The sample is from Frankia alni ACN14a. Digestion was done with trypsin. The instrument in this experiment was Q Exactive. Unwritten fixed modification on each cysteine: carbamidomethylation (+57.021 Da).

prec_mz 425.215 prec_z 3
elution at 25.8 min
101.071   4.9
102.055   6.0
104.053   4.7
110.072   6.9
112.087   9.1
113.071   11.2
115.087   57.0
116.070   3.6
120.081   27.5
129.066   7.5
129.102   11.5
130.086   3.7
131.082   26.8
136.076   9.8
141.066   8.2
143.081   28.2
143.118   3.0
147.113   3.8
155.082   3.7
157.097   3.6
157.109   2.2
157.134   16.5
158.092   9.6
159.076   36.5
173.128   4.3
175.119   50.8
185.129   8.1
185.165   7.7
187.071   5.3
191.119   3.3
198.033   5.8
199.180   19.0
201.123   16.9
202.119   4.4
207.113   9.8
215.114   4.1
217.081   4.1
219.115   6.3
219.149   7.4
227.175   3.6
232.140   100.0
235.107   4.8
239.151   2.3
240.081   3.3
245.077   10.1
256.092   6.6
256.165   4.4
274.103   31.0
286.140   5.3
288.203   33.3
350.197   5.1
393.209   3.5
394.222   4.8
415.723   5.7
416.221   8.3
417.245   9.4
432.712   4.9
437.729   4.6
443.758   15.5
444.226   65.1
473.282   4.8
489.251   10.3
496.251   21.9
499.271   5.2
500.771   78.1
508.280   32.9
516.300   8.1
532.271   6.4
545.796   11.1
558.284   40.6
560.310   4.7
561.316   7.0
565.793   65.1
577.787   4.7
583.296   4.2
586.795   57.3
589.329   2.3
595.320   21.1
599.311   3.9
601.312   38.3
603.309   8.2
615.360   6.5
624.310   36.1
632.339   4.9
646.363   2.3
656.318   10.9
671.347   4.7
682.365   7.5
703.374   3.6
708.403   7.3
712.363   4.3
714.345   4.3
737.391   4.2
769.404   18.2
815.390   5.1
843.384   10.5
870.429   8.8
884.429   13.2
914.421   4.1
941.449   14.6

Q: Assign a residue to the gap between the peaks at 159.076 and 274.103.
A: The peaks are 115.027 apart, matching aspartate (D) with residue mass 115.027.

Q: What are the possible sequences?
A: TGDLGMVRPDGR, 0.99

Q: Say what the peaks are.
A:
* 175.119 = y1
* 232.140 = y2
* 350.197 = y6++
* 415.723 = y7++
* 500.771 = y9++
* 558.284 = y10++
* 586.795 = y11++
* 159.076 = b2
* 274.103 = b3
* 157.109 = y1-H2O
* 158.092 = y1-NH3
* 215.114 = y2-NH3
* 583.296 = y5-NH3
* 682.365 = y6-NH3
* 870.429 = y8-NH3
* 577.787 = y11-H2O++
* 141.066 = b2-H2O
* 256.092 = b3-H2O
* 131.082 = a2
* 286.140 = int(GDL)
* 104.053 = imm M
* 112.087 = imm R-NH3

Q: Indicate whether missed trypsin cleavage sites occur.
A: Missed cleavages: none.